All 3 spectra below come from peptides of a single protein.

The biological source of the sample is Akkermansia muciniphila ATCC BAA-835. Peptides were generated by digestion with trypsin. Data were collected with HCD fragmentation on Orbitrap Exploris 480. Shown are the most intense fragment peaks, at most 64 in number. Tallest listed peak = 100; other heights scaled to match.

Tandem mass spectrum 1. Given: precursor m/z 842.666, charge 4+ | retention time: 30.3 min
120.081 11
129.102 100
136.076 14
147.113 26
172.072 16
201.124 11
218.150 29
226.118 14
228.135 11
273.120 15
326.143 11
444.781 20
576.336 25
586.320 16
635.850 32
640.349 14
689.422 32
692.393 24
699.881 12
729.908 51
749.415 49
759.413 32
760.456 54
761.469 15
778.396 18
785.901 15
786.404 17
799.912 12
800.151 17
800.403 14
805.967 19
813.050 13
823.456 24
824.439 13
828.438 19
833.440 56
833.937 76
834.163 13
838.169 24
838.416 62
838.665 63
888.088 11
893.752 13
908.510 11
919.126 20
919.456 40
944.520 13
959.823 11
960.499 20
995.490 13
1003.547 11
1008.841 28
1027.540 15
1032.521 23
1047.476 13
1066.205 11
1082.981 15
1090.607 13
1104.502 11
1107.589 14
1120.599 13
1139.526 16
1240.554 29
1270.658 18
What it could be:
- GNTAFDNRDLSEECGLKGGEALSDKALSSAIAK: 0.99
Peak annotations: 120.081 (Imm-F); 129.102 (y1-H2O); 147.113 (y1); 172.072 (b2); 201.124 (y2-NH3); 218.150 (y2); 273.120 (b3); 326.143 (b4-H2O); 444.781 (y9++); 576.336 (y6); 640.349 (y20+++); 689.422 (y7); 759.413 (y16++); 760.456 (y8); 823.456 (y17++); 838.169 (precursor-H2O++++); 838.416 (precursor-NH3++++); 838.665 (precursor-NH3++++ isotope); 893.752 (b26+++); 908.510 (y19++); 959.823 (y28+++); 1008.841 (y29+++); 1032.521 (y30+++); 1047.476 (b20++); 1066.205 (y31+++); 1082.981 (b21++); 1090.607 (y11); 1104.502 (b10); 1139.526 (b22++); 1240.554 (b24++)

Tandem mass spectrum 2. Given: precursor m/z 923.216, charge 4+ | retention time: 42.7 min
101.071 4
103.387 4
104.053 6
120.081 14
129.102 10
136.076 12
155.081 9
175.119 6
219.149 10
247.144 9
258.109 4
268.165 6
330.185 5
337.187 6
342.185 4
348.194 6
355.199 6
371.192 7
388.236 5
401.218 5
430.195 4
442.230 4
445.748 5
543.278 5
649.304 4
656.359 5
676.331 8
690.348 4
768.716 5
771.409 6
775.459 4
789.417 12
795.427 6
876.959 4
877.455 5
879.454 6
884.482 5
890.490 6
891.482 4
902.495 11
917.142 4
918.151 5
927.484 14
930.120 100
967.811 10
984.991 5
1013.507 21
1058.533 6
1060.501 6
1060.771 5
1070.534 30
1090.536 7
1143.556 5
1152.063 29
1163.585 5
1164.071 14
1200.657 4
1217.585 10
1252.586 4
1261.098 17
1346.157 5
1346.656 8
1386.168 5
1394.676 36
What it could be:
- VFTAQELIPGLSMYNGDTYSAQKVADDVTMIRR: 0.99
Peak annotations: 101.071 (Imm-Q); 104.053 (Imm-M); 120.081 (Imm-F); 136.076 (Imm-Y); 155.081 (internal PG); 175.119 (y1); 219.149 (a2); 247.144 (b2); 258.109 (internal QE); 268.165 (internal IPG); 330.185 (b3-H2O); 348.194 (b3); 355.199 (internal PGLS); 371.192 (internal QEL); 388.236 (y6++); 401.218 (b4-H2O); 430.195 (internal TAQE); 442.230 (internal AQEL); 445.748 (y7++); 649.304 (internal PGLSMY); 676.331 (b6); 771.409 (b7-H2O); 775.459 (y6); 789.417 (b7); 795.427 (y14++); 876.959 (y15++); 877.455 (y15++ isotope); 884.482 (b8-H2O); 890.490 (y7); 902.495 (b8); 927.484 (y16++); 930.120 (y25+++); 967.811 (y26+++); 984.991 (y17++); 1013.507 (y18++); 1058.533 (y9-H2O); 1070.534 (y19++); 1143.556 (y20-NH3++); 1152.063 (y20++); 1217.585 (y21++); 1252.586 (y22-NH3++); 1261.098 (y22++); 1346.157 (y24++); 1346.656 (y24++ isotope); 1386.168 (y25-NH3++); 1394.676 (y25++)

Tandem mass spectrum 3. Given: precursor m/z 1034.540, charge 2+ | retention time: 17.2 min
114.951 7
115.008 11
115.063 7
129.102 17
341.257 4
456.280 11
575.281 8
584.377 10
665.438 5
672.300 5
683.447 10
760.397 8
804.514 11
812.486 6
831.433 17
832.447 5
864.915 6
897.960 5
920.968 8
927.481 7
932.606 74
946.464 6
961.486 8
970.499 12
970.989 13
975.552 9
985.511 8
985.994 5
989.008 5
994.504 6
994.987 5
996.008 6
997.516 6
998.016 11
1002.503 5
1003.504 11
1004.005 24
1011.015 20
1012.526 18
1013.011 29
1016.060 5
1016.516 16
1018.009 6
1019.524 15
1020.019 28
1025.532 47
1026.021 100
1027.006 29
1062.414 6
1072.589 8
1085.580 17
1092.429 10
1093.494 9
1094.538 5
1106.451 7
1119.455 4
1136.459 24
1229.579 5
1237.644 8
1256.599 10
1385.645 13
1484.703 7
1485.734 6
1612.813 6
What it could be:
- VKLDKVEYFDAGKGNEQK: 0.99
Peak annotations: 129.102 (y1-H2O); 341.257 (b3); 456.280 (b4); 575.281 (y5); 584.377 (b5); 665.438 (b6-H2O); 683.447 (b6); 760.397 (y7); 812.486 (b7); 831.433 (y8); 920.968 (y16++); 946.464 (y9); 961.486 (b17++); 975.552 (b8); 1025.532 (precursor-H2O++); 1026.021 (precursor-NH3++); 1237.644 (b10); 1256.599 (y11); 1385.645 (y12); 1484.703 (y13); 1612.813 (y14)

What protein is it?
Outer membrane protein assembly factor BamA (Amuc_1053, B2UQZ4).

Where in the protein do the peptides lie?
GNTAFDNRDLSEECGLKGGEALSDKALSSAIAK (146-178), VKLDKVEYFDAGKGNEQK (281-298), VFTAQELIPGLSMYNGDTYSAQKVADDVTMIRR (323-355).

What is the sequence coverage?
Coverage by residue: 84 of 807 (10%).